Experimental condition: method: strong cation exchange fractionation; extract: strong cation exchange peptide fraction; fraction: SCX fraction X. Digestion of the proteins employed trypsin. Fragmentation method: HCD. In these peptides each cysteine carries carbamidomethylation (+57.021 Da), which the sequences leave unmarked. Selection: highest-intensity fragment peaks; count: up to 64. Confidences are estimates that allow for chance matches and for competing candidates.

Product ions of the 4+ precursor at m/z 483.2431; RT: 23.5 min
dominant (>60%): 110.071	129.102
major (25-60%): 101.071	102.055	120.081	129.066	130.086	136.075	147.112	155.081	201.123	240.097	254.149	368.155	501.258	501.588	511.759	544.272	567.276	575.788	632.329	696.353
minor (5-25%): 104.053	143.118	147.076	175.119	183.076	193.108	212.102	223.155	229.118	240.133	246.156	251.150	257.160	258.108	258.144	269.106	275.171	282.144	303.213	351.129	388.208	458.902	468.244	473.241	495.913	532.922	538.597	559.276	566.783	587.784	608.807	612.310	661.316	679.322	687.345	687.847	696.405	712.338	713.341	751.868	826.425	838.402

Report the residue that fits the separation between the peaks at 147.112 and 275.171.
Here the gap is 128.059, a match for glutamine (Q) with its residue mass of 128.059.

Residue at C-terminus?
K, that is, lysine.

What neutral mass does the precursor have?
The m/z less the proton mass (1.00728), all multiplied by 4, is 1928.943 Da.

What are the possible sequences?
(pyro)-QAVEQQIQSHRETHQK - near certain, 99%

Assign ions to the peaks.
Imm-Q 101.071
Imm-E 102.055
Imm-H 110.071
y1-H2O 129.102
y1-NH3 130.086
y1 147.112
a2 155.081
b2 183.076
a3 254.149
y2-H2O 257.160
y2-NH3 258.144
y2 275.171
b3 282.144
int(ETH) 368.155
y7(2+) 468.244
y8(2+) 511.759
y9-NH3(2+) 567.276
y9(2+) 575.788
y10(2+) 632.329
y11-NH3(2+) 687.847
y11(2+) 696.353
y12-NH3(2+) 751.868

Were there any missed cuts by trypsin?
Yes; the enzyme missed 1, after R11.

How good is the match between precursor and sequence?
Expected m/z 483.2436; deviation -1.0 ppm.

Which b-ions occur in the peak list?
b2 and b3.